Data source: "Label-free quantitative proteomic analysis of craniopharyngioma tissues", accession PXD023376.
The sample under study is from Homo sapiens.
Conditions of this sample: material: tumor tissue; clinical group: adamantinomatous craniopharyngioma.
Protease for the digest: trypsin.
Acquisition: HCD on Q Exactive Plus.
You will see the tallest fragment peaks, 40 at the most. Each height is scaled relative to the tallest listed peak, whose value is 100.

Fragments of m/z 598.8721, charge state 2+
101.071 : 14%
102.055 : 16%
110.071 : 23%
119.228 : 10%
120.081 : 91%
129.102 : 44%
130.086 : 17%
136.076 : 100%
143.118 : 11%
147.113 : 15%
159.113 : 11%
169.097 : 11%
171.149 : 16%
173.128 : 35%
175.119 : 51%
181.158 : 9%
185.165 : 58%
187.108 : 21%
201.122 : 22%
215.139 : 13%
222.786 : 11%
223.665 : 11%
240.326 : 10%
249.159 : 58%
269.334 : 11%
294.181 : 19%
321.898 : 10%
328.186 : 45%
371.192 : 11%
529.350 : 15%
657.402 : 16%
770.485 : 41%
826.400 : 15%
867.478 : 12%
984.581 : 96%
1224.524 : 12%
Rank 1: LVDVLQLLQR (prob. 0.99)
Mods: none; Theoretical neutral mass: 1195.7289 Da; Mass error: +0.7 ppm; Matched intensity: 34%; Cleavages seen: 6 of 9; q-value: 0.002; Source protein: EF-hand and coiled-coil domain-containing protein 1 (EFCC1, Q9HA90); Residues: 517-526; Order not shown by the fragments: L1-V2, L7-Q9
Fragment assignments:
y8: 984.581
a2: 185.165
y1: 175.119
b3: 328.186
y6: 770.485
y5: 657.402
y4: 529.350
imm(Q): 101.071